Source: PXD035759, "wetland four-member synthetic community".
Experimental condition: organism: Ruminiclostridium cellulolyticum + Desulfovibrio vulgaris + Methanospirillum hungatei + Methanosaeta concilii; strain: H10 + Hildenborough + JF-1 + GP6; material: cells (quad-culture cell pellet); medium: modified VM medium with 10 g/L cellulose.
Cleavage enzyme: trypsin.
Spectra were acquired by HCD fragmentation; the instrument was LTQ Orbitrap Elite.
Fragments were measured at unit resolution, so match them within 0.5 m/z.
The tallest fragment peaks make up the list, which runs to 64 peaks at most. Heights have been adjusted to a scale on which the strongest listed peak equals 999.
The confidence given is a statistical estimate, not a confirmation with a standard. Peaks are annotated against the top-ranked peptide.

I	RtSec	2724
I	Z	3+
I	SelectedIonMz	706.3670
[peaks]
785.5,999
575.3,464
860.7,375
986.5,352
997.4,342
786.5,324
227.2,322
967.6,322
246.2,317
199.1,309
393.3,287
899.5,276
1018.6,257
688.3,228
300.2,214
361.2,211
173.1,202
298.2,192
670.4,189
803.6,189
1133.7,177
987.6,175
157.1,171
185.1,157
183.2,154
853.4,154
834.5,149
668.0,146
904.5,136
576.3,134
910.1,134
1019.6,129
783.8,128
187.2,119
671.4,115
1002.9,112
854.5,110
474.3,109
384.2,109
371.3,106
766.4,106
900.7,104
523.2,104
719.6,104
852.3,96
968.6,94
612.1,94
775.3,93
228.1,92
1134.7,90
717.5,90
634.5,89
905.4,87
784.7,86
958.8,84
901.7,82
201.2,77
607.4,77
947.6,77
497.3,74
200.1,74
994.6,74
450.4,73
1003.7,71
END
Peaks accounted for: 246.2 -> y2 +AR; 361.2 -> y3 +D; 474.3 -> y4 +I; 575.3 -> y5 +T; 785.5 -> y7 +PI; 393.3 -> y7(2+); 899.5 -> y8 +N; 450.4 -> y8(2+); 986.5 -> y9 +S; 607.4 -> y11(2+) +NL; 227.2 -> b2 +IL; 298.2 -> b3 +A; 497.3 -> b6 +AGA; 775.3 -> b8 +DY; 904.5 -> b9 +Q(deam); 1018.6 -> b10 +N; 157.1 -> y1-H2O; 670.4 -> y6-H2O; 199.1 -> a2; 576.3 -> y5 iso1; 786.5 -> y7 iso1; 900.7 -> y8 iso1; 905.4 -> b9 iso1; 987.6 -> y9 iso1; 1019.6 -> b10 iso1
Interpretation: ILAAGADYQ(deam)NLSNPITIDAR (prob. 0.85); else ILAAGADYQN(deam)LSNPITIDAR (prob. 0.15)
Calculated mass: 2116.0800 Da; Precursor error: -0.4 ppm; Bonds covered: 13 of 19; Neutral mass: 2116.079 Da; Residues whose order the peaks leave open: A4-A6, D7-Y8, P14-I15, A19-R20